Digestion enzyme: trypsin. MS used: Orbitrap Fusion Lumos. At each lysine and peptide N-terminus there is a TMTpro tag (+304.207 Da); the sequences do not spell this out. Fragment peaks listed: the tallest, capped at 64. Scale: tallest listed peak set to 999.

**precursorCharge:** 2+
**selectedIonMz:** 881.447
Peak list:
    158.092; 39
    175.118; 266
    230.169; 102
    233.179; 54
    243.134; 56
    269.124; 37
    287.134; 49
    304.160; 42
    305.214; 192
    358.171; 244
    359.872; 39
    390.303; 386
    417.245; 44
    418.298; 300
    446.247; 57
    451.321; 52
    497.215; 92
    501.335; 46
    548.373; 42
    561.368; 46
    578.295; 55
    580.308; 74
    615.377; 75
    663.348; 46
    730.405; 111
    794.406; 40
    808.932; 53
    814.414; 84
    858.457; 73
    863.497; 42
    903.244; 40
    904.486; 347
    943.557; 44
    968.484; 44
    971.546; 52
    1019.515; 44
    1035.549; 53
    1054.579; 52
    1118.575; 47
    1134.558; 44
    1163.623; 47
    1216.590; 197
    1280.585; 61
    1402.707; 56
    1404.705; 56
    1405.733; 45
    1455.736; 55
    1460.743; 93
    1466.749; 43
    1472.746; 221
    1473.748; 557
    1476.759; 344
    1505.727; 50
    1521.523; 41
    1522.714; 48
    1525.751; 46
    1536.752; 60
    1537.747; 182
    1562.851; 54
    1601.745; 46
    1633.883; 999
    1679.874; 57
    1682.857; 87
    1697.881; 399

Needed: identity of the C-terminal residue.
Arginine (R)

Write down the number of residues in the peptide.
Number of residues: 11.

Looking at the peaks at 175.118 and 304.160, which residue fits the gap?
The interval measures 129.042 and matches glutamate (E), residue mass 129.043.

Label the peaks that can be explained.
175.118 is y1 | 304.160 is y2 | 417.245 is y3 | 580.308 is y4 | 968.484 is y7 | 418.298 is b1 | 794.406 is b4 | 1035.549 is b6 | 158.092 is y1-NH3 | 287.134 is y2-NH3 | 663.348 is y5-CH4SO | 904.486 is y7-CH4SO | 1019.515 is y8-CH4SO | 1280.585 is y10-CH4SO | 501.335 is b2-CH4SO | 615.377 is b3-CH4SO | 730.405 is b4-CH4SO | 858.457 is b5-CH4SO | 971.546 is b6-CH4SO | 1118.575 is b7-CH4SO | 390.303 is a1 | 305.214 is intact tag

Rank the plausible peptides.
IM[Oxidation]NDQLM[Oxidation]YLER
Confidence: 0.99